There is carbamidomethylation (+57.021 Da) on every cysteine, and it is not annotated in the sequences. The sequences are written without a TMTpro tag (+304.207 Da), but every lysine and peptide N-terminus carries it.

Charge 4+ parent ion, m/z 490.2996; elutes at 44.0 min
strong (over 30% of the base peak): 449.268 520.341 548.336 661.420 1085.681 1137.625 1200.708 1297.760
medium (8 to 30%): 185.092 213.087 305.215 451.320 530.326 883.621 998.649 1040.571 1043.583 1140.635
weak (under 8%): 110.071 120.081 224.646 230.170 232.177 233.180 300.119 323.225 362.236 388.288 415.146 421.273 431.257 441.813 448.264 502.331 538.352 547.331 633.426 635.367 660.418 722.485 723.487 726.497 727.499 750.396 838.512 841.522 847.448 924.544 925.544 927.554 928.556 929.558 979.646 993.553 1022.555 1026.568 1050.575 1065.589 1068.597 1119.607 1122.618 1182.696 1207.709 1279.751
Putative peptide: GSVLPDSDKK (99%)
Modifications: only the fixed ones
Bond coverage: 9 of 9
Order not shown by the fragments: none
Assigned peaks:
mz,ion
548.336,b3
1297.760,y6
449.268,b2
1200.708,y5
1085.681,y4
520.341,a3
661.420,b4
451.320,y1
883.621,y2
213.087,int(PD)
530.326,b3-H2O
305.215,tag ion
185.092,int(PD-CO)
998.649,y3
431.257,b2-H2O
633.426,a4
1279.751,y6-H2O
421.273,a2
362.236,b1
847.448,int(PDSDK)
1182.696,y5-H2O
415.146,int(PDSD)
635.367,int(SDK)
300.119,int(PDS)
750.396,int(DSDK)

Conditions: Sample origin: Rattus norvegicus. Sample conditions: material: hippocampus; time: aged (70 weeks old at start); tmt mix: ethanol gavage and water gavage rats; fraction: 7. The digesting enzyme was trypsin. Data acquired on Q Exactive HF.